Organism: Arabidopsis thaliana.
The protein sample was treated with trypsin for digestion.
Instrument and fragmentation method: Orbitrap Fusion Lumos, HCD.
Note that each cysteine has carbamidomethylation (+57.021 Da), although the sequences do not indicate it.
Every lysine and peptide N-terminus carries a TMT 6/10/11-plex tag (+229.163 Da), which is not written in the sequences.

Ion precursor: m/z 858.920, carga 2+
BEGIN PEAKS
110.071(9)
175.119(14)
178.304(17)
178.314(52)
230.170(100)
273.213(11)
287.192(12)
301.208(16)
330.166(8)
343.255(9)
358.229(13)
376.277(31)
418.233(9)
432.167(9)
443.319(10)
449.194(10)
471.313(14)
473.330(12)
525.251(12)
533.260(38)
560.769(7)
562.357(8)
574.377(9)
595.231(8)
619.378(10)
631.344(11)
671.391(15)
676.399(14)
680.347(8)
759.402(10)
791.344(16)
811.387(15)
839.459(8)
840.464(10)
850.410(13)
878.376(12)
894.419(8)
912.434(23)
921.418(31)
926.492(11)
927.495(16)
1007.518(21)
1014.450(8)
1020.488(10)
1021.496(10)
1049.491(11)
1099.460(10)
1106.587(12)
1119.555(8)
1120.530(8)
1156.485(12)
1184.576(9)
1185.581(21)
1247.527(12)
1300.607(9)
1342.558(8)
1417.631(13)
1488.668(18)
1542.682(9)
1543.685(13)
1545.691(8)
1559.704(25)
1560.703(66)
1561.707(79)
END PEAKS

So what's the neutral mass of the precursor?
It comes to 1715.825 Da, via (m/z − 1.00728) × 2.

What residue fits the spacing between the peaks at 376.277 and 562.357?
The difference is 186.080, which corresponds to tryptophan (W), residue mass 186.079.

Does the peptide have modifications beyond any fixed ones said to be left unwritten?
No, nothing to report.

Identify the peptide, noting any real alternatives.
1. GMDEESYGGWK - 0.99

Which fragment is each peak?
230.170 -> whole tag | 287.192 -> b1 | 376.277 -> y1 | 418.233 -> b2 | 533.260 -> b3 | 562.357 -> y2 | 619.378 -> y3 | 676.399 -> y4 | 791.344 -> b5 | 839.459 -> y5 | 850.410 -> precursor-NH3 2+ | 878.376 -> b6 | 926.492 -> y6 | 1184.576 -> y8

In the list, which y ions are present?
y1, y2, y3, y4, y5, y6 and y8.

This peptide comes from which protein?
16 kDa phloem protein 2 (PP16-2, Q9C8S6), residues 131 to 141 (shared; other genes: 2).